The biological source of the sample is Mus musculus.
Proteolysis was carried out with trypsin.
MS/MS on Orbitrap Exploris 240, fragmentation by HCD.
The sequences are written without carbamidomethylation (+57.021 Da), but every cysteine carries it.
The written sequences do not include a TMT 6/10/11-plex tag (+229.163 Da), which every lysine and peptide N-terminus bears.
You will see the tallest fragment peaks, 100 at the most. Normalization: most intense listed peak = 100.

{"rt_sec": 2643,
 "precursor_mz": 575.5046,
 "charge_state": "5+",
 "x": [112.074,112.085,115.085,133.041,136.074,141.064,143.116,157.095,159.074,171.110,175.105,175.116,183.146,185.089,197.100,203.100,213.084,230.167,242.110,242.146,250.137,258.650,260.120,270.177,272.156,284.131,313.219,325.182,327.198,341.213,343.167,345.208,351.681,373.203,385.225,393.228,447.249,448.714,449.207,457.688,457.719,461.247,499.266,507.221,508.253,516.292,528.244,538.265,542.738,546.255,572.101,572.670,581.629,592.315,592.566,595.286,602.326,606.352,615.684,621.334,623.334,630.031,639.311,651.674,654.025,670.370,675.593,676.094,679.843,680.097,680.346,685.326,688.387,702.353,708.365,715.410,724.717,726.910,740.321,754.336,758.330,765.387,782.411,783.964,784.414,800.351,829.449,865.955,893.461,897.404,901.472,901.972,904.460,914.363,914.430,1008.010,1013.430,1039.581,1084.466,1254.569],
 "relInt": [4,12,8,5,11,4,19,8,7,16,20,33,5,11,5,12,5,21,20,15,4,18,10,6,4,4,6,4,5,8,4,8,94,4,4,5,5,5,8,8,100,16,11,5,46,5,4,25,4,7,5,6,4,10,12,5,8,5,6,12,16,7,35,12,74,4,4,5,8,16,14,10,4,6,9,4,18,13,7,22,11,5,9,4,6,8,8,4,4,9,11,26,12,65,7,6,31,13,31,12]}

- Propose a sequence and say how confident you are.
  YDLSGRPLNIKEDPDGENARR (prob. 99%)

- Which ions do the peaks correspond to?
  112.09 = R-NH3 immonium, 136.07 = Y immonium, 175.12 = y1, 185.09 = int. DP-CO, 213.08 = int. DP, 230.17 = cleaved tag, 250.14 = y4-NH3(2+), 258.65 = y4(2+), 325.18 = int. PLN, 341.21 = int. LNI, 343.17 = y6-NH3(2+), 351.68 = y6(2+), 385.23 = y3-NH3, 393.23 = b1, 448.71 = y8-H2O(2+), 449.21 = y8-NH3(2+), 457.72 = y8(2+), 461.25 = b6(2+), 499.27 = y4-NH3, 508.25 = b2, 516.29 = y4, 572.10 = parent-NH3(5+), 572.67 = b11(3+), 581.63 = y13(3+), 602.33 = int. KED, 615.68 = b12(3+), 621.33 = b3, 623.33 = b9(2+), 651.67 = y15(3+), 654.03 = b13(3+), 685.33 = y6-NH3, 702.35 = y6, 708.37 = b4, 715.41 = int. IKED, 724.72 = b15(3+), 765.39 = b5, 800.35 = y7-NH3, 897.40 = y8-NH3, 904.46 = b6-NH3, 914.43 = y8

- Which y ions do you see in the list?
  y1, y4, y6, y8, y13 and y15.

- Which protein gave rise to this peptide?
  Myelin expression factor 2 (Myef2, Q8C854), residues 155 to 175.